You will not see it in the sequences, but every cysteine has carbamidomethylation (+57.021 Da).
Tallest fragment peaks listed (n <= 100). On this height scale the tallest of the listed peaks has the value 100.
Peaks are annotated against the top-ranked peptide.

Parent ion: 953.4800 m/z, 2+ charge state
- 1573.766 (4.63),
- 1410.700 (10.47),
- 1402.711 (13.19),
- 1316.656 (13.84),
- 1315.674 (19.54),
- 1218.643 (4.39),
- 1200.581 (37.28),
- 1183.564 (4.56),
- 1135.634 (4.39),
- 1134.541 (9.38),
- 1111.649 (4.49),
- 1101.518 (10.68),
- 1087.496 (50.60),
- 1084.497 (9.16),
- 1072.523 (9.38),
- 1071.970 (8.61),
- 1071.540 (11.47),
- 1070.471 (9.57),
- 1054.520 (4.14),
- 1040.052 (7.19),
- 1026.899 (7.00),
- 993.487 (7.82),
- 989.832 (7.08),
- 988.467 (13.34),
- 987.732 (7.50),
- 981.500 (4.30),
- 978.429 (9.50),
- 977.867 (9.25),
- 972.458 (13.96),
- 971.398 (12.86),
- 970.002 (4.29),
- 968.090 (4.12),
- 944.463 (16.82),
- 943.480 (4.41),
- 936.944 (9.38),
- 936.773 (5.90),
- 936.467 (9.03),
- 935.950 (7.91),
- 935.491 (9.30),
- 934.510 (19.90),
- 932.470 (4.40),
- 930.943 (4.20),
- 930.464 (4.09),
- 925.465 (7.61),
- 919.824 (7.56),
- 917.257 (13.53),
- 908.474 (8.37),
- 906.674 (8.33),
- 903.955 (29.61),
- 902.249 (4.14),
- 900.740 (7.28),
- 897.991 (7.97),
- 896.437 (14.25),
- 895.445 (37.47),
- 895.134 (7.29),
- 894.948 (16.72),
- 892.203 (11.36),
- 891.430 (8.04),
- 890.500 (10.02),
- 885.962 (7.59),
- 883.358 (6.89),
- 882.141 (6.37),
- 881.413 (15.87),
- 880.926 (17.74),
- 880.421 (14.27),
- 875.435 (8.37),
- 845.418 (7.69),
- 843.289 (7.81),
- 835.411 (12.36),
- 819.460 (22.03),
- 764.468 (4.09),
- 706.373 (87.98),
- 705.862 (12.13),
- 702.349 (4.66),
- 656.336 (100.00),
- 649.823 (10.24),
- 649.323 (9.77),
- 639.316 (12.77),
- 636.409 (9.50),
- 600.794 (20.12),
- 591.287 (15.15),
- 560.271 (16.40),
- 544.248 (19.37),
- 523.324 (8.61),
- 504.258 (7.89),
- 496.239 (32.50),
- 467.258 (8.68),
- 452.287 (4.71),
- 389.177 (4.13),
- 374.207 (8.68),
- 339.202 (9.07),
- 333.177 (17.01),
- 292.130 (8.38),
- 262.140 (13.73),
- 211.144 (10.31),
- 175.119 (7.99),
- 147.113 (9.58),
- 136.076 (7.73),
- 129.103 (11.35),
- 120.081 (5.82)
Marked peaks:
m/z 120.08: imm. F
m/z 129.10: y1-H2O
m/z 136.08: imm. Y
m/z 147.11: y1
m/z 211.14: int. IP
m/z 262.14: y2
m/z 292.13: int. QY
m/z 333.18: y3
m/z 374.21: int. PIY
m/z 496.24: y4
m/z 544.25: b9²⁺
m/z 560.27: int. PIYAD
m/z 591.29: b5
m/z 600.79: b10²⁺
m/z 649.32: b11²⁺
m/z 649.82: y11-NH3²⁺
m/z 705.86: b12²⁺
m/z 706.37: y6
m/z 819.46: y7
m/z 835.41: b7
m/z 880.42: b15²⁺
m/z 880.93: b15²⁺+i
m/z 894.95: y15-H2O²⁺
m/z 895.45: y15-NH3²⁺
m/z 903.96: y15²⁺
m/z 944.46: parent-H2O²⁺
m/z 972.46: b8
m/z 1054.52: y9-NH3
m/z 1070.47: b9-NH3
m/z 1071.54: y9
m/z 1087.50: b9
m/z 1183.56: b10-NH3
m/z 1200.58: b10
m/z 1315.67: y11
m/z 1402.71: y12
m/z 1410.70: b12
m/z 1573.77: b13
Assignment: (+42.01)-GQYISPFHDIPIYADK
Posterior probability: 90%
Close rivals: none
PTMs: acetylation on the N-terminus
Chemical formula: C90H128N20O26
Calculated mass: 1904.9309 Da
Backbone bonds with an ion: 12 of 15
From protein: Inorganic pyrophosphatase (PPA1, Q15181)
Location: 26-41
Organism: Homo sapiens
Precursor neutral mass: 1904.945 Da
Stretches of unproven order: Q2-I4, P6-F7

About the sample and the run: Sample organism: Homo sapiens. The protease here was trypsin. Peptide fragmentation: HCD.